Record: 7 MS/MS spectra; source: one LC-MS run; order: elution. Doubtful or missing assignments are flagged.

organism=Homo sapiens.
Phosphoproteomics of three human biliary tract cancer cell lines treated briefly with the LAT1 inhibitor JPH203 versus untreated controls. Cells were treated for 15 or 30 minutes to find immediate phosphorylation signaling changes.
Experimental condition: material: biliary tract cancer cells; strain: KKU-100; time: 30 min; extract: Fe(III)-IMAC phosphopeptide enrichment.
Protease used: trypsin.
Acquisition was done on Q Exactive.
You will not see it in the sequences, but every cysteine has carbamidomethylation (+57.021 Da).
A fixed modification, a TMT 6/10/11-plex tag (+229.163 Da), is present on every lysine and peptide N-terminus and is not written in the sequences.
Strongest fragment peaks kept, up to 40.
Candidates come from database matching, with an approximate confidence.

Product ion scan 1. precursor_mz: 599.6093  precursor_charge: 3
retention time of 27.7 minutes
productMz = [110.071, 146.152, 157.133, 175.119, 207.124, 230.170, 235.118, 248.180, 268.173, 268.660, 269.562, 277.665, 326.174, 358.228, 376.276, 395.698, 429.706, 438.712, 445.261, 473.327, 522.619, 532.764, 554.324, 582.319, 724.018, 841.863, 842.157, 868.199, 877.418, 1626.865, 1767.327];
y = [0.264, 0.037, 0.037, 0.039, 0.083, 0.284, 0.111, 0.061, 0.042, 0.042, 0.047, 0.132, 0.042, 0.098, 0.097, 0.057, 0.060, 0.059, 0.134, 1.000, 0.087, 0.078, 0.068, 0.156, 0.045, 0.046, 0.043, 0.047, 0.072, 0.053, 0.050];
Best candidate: QSHS(ph)SSS(ph)PHPK - uncertain, 50%; alternatively QSHS(ph)SS(ph)SPHPK - outside chance, 15%; alternatively QSHS(ph)S(ph)SSPHPK - outside chance, 15%; alternatively QSHSSS(ph)S(ph)PHPK - outside chance, 10%
Peak assignments (first sequence): 110.071 imm H, 207.124 internal PH-CO, 230.170 cleaved tag, 235.118 internal PH, 326.174 b4-H3PO4++, 358.228 b1, 376.276 y1, 445.261 b2, 473.327 y2, 554.324 a3, 582.319 b3

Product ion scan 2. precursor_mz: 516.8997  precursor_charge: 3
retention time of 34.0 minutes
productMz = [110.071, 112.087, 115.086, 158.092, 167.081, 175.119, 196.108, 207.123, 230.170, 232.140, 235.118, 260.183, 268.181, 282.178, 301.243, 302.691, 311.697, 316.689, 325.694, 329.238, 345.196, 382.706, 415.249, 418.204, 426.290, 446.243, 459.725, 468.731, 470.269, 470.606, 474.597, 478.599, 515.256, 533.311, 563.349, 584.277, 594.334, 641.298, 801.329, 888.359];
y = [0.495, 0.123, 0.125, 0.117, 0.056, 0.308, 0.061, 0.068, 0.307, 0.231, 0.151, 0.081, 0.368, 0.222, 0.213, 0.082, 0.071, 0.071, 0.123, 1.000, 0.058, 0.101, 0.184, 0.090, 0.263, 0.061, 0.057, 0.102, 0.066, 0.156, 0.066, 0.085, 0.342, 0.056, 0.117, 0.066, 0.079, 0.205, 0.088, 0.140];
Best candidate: VPHSCGS(ph)PGEGR - secure, 99%
Mods: phosphorylation on S7 | Chemical formula: C57[13C]4H99N19[15N]O23PS | Mass error: +1.2 ppm | Matched intensity: 73% | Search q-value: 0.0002
Peak assignments: 110.071 imm H, 112.087 imm R-NH3, 158.092 y1-NH3, 175.119 y1, 207.123 internal PH-CO, 230.170 cleaved tag, 232.140 y2, 235.118 internal PH, 282.178 b3++, 301.243 a1, 316.689 b4-H2O++, 325.694 b4++, 329.238 b1, 418.204 y4, 426.290 b2, 468.731 b7-H3PO4++, 515.256 y5, 563.349 b3, 584.277 y6-H3PO4, 641.298 y7-H3PO4, 801.329 y8-H3PO4, 888.359 y9-H3PO4

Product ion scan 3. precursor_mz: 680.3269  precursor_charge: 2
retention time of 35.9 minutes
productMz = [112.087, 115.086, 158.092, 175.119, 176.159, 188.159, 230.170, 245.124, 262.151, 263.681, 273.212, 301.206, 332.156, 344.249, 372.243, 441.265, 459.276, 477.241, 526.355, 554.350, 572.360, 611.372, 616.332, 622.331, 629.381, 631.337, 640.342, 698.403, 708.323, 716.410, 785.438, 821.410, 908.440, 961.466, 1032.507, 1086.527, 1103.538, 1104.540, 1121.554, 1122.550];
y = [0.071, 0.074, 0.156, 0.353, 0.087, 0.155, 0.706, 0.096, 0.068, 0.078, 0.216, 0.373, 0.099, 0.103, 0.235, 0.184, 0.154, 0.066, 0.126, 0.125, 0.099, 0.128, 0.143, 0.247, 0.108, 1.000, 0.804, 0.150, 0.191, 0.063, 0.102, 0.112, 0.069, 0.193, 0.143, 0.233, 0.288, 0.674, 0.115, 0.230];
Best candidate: AAS(ph)LGSSQSSR - uncertain, 55%; alternatively AASLGSS(ph)QSSR - outside chance, 30%; alternatively AASLGS(ph)SQSSR - outside chance, 10%
Peak assignments (first sequence): 112.087 imm R-NH3, 158.092 y1-NH3, 175.119 y1, 230.170 cleaved tag, 245.124 y2-NH3, 262.151 y2, 273.212 a1, 301.206 b1, 332.156 y3-NH3, 344.249 a2, 372.243 b2, 441.265 b3-H3PO4, 477.241 y4, 554.350 b4-H3PO4, 611.372 b5-H3PO4, 631.337 p-H3PO4++, 698.403 b6-H3PO4, 708.323 y7, 785.438 b7-H3PO4, 821.410 y8, 961.466 y10-H3PO4

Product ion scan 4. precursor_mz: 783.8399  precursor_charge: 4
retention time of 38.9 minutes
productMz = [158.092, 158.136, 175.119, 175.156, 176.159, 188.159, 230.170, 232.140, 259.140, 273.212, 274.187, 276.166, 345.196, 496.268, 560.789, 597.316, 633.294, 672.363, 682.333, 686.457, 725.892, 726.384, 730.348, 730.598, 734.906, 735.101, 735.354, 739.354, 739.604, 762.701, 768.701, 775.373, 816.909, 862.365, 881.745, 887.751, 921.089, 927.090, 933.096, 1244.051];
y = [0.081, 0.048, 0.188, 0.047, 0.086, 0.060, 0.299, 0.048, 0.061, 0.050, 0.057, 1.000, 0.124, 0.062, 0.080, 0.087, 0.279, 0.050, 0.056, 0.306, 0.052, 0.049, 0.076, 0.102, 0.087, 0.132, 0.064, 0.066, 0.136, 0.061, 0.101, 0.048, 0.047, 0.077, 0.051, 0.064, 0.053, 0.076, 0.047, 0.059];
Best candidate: DCKEEENKSS(ph)S(ph)EGGDAGNDTR - outside chance, 30%; alternatively DCKEEENKS(ph)S(ph)SEGGDAGNDTR - outside chance, 30%; alternatively DCKEEENKS(ph)SS(ph)EGGDAGNDTR - outside chance, 25%
Peak assignments (first sequence): 158.092 y1-NH3, 175.119 y1, 230.170 cleaved tag, 259.140 y2-NH3, 276.166 y2, 345.196 b1, 496.268 b4++, 560.789 b5++, 633.294 y6, 682.333 b7++, 862.365 y9

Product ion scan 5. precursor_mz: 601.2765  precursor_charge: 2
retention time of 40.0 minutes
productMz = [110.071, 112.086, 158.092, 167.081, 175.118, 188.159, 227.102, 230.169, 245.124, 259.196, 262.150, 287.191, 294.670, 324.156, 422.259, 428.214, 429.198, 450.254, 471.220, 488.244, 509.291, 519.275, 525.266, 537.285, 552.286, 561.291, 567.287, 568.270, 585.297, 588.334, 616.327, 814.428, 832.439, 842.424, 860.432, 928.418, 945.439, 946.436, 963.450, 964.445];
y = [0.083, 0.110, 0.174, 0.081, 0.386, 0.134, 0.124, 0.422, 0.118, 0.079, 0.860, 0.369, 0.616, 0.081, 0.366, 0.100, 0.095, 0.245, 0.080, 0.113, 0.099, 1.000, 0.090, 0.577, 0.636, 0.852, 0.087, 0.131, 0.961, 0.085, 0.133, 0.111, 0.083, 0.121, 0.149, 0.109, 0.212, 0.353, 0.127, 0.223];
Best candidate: GYS(ph)PPESR - secure, 99%
Mods: phosphorylation on S3 | Chemical formula: C46[13C]4H78N12[15N]O19P | Mass error: +0.4 ppm | Matched intensity: 61% | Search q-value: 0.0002
Peak assignments: 112.086 imm R-NH3, 158.092 y1-NH3, 175.118 y1, 227.102 internal PE, 230.169 cleaved tag, 245.124 y2-NH3, 259.196 a1, 262.150 y2, 287.191 b1, 324.156 internal PPE, 422.259 a2, 450.254 b2, 471.220 y4-NH3, 488.244 y4, 519.275 b3-H3PO4, 552.286 p-H3PO4++, 567.287 y5-H2O, 568.270 y5-NH3, 585.297 y5, 616.327 b4-H3PO4, 842.424 b6-H3PO4

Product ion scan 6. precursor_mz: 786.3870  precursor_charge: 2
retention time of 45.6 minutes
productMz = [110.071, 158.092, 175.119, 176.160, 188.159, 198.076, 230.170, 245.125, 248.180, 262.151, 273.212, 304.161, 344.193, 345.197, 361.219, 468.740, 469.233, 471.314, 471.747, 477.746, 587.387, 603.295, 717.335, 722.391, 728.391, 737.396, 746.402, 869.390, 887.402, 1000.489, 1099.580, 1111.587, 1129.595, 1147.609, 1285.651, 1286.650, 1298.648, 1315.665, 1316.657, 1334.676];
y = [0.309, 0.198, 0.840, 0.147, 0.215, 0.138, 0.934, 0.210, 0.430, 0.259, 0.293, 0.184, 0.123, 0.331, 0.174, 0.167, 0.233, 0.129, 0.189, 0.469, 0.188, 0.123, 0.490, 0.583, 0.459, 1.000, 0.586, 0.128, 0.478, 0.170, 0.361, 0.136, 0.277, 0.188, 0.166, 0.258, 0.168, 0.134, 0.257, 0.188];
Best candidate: DGGSGNST(ph)IIVSR - probable, 85%; alternatively DGGSGNS(ph)TIIVSR - outside chance, 10%
Mods: phosphorylation on T8 | Chemical formula: C58[13C]4H108N18[15N]O26P | Mass error: +2.5 ppm | Matched intensity: 47% | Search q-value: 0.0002
Peak assignments (first sequence): 158.092 y1-NH3, 175.119 y1, 230.170 cleaved tag, 245.125 y2-NH3, 262.151 y2, 344.193 y3-NH3, 345.197 b1, 361.219 y3, 587.387 y5, 603.295 b5, 717.335 b6, 737.396 p-H3PO4++, 887.402 b8-H3PO4, 1000.489 b9-H3PO4, 1129.595 y12-H3PO4

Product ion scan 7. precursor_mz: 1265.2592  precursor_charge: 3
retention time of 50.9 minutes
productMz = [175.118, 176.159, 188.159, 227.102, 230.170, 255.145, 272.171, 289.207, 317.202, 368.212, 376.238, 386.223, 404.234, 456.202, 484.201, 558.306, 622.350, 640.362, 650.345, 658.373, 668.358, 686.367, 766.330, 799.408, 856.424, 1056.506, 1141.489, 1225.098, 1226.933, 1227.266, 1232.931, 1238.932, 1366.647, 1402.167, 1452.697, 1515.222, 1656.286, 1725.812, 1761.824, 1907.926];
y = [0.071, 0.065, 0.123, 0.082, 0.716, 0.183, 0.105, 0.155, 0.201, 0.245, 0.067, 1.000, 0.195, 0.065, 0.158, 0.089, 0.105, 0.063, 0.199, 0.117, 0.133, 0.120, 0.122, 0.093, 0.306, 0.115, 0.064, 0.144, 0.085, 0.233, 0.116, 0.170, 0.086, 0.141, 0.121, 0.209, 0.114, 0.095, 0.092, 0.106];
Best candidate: SS(ph)PGQPEAGPEGAQERPSQAAPAVEAEGPGSSQAPR - probable, 90%
Mods: phosphorylation on S2 | Chemical formula: C151[13C]4H247N47[15N]O61P | Mass error: +0.4 ppm | Matched intensity: 57%
Peak assignments: 175.118 y1, 227.102 internal PE, 230.170 cleaved tag, 255.145 y2-NH3, 272.171 y2, 289.207 a1, 317.202 b1, 386.223 b2-H3PO4, 456.202 a2, 484.201 b2, 558.306 y5, 668.358 b5-H3PO4, 766.330 b5, 799.408 y8, 856.424 y9, 1056.506 y11, 1452.697 y15, 1761.824 b34++